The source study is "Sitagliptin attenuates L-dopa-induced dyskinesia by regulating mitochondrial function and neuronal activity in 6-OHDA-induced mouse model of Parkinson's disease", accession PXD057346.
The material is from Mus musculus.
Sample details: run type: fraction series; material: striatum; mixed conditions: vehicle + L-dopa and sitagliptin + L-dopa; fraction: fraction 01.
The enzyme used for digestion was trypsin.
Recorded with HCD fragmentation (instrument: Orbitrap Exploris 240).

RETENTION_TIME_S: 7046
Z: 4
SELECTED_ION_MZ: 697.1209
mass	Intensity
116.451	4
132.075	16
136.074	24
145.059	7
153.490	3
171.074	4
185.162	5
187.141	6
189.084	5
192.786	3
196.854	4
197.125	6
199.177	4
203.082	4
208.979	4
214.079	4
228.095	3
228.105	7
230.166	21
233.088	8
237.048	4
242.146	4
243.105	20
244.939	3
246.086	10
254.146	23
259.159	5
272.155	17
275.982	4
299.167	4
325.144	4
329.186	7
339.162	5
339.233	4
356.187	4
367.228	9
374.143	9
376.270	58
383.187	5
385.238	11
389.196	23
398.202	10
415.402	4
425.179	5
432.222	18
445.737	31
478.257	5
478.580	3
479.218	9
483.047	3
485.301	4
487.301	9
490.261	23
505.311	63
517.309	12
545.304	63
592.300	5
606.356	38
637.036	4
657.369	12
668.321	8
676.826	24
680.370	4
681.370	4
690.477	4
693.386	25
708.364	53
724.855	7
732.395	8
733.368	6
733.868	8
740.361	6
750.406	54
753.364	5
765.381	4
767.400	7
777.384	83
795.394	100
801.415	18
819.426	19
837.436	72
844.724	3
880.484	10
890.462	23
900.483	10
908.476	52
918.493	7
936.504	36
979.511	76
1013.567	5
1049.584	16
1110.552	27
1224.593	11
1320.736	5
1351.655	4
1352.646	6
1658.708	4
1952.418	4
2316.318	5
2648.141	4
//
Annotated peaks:
y1 +K[TMT6plex] 376.270
y2 +E 505.311
y3 +T 606.356
y4 +S 693.386
y5 +G 750.406
y6 +S 837.436
y7 +V 936.504
y8 +I 1049.584
y11 +GTI 1320.736
b2 +[TMT6plex]-DS 432.222
b3 +I 545.304
b4 +Y 708.364
b5 +S 795.394
b6 +L 908.476
b7 +A 979.511
b8 +M 1110.552
b9 +N 1224.593
b10 +Q 1352.646
y2-H2O 487.301
y5-H2O 732.395
y6-H2O 819.426
y7-H2O 918.493
b5-H2O 777.384
b6-H2O 890.462
a3 517.309
a4 680.370
a5 767.400
a6 880.484
internal SG 145.059
internal ST-H2O 171.074
internal ST 189.084
internal AM 203.082
internal QL 242.146
internal NQ 243.105
internal MN 246.086
internal SLA-H2O 254.146
internal SLA 272.155
internal QLG 299.167
internal NQL 356.187
internal MNQ 374.143
internal LGTI 385.238
imm. Y 136.074
cleaved tag 230.166
Best candidate: [TMT6plex]-DSIYSLAMNQLGTIIVSGSTEK[TMT6plex]
Certainty: confident
PTMs: a TMT 6/10/11-plex tag on the N-terminus and a TMT 6/10/11-plex tag on K22
Molecular formula: C116[13C]8H207N27[15N]2O40S
Monoisotopic mass: 2784.4985 Da
Mass error: -15.8 ppm
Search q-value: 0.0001
Precursor neutral mass: 2784.454 Da